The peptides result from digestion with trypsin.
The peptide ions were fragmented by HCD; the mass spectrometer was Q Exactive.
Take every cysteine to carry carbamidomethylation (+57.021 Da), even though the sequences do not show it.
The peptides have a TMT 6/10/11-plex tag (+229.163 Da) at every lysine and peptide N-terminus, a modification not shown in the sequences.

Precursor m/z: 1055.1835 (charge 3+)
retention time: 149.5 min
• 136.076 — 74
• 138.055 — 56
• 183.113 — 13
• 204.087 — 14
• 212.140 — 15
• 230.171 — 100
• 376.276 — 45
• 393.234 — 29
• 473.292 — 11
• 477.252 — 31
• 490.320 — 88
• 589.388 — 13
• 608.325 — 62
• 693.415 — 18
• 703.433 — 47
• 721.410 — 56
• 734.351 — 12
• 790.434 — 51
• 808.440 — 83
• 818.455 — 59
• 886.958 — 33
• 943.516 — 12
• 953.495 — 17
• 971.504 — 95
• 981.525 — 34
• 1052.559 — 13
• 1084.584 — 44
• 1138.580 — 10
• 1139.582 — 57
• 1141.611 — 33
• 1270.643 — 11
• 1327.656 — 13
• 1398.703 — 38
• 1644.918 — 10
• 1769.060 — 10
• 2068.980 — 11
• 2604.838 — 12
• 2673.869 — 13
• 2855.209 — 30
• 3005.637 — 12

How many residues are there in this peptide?
Peptide length = 24 residues.

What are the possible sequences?
* YTNLSYIGEGAYGM(ox)VCSAYDNVNK, probability 90%

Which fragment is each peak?
230.171 whole tag; 971.504 b(6); 490.320 y(2); 808.440 b(5); 136.076 Y immonium; 608.325 b(3); 818.455 y(5); 1139.582 y(8); 721.410 b(4); 790.434 b(5)-H2O; 703.433 y(4); 376.276 y(1); 1084.584 b(7); 1398.703 b(11); 981.525 y(6); 1141.611 b(8); 393.234 b(1); 693.415 a(4); 953.495 b(6)-H2O; 1052.559 y(7); 589.388 y(3); 943.516 a(6); 1270.643 b(9); 473.292 y(2)-NH3

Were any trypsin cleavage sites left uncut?
None.

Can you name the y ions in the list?
y1, y2, y3, y4, y5, y6, y7 and y8.

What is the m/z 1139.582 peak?
The ion y(8) accounts for m/z 1139.582: the last 8 residues (SAYDNVNK), charge 1+.

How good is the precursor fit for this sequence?
Against the calculated m/z of 1055.1754, the error is +7.7 ppm.